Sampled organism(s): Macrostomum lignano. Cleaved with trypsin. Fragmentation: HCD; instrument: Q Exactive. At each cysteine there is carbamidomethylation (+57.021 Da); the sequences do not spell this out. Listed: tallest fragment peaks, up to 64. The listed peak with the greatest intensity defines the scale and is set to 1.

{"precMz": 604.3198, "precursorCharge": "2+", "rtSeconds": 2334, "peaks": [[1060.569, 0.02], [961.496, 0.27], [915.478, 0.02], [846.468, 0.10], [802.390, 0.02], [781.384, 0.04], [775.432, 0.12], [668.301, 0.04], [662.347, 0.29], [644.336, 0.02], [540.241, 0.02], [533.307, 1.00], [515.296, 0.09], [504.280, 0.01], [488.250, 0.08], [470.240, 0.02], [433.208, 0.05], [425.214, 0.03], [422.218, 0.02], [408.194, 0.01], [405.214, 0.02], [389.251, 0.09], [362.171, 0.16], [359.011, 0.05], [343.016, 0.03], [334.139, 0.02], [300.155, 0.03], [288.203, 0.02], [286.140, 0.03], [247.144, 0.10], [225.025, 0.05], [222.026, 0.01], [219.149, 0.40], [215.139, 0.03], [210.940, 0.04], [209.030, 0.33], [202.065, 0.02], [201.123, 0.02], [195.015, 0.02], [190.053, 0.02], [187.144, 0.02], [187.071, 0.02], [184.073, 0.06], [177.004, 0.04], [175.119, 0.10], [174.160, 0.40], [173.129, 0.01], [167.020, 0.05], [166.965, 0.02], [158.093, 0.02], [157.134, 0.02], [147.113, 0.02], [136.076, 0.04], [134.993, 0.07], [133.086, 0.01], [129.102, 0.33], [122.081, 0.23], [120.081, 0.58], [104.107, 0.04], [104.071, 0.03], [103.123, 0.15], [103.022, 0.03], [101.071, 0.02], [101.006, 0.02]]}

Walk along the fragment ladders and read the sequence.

A neutral mass of 1206.625 Da follows from the precursor at m/z 604.3198 with charge 2+.

Series: y; read from: C-terminus; start: water plus a proton (19.018):
y1 175.119: +156.101 = R
y2 288.203: +113.084 = L/I
y3 389.251: +101.048 = T
y4 504.280: +115.029 = D
y6 662.347: +158.067 = possibly A + S, or G + T
y7 775.432: +113.085 = L/I
y8 846.468: +71.036 = A
y9 961.496: +115.028 = D
y10 1060.569: +99.073 = V
Mass difference, last y ion to MH+: 147.06 = F

Reading the b ions from the N-terminus, with a proton (1.007) as the start:
b2 247.144: +246.137 = possibly F + V
b3 362.171: +115.027 = D
b4 433.208: +71.037 = A

Together the steps give FVDAL[158.067]DTLR, with each open stretch written as its mass. L is written for L/I.

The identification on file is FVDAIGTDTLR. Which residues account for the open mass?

158.067: GT, 158.069 by calculation
The peptide's calculated mass is 1206.624 Da.

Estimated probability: 99%
Peak identities:
- 120.08: Imm-F
- 219.15: a(2)
- 662.35: y(6)
- 961.50: y(9)
- 362.17: b(3)
- 775.43: y(7)
- 247.14: b(2)
- 846.47: y(8)
- 175.12: y(1)
- 389.25: y(3)
- 433.21: b(4)
- 286.14: internal-VDA
- 300.16: internal-DAI
- 405.21: a(4)
- 644.34: y(6)-H2O
- 158.09: y(1)-NH3
- 1060.57: y(10)
- 288.20: y(2)
- 504.28: y(4)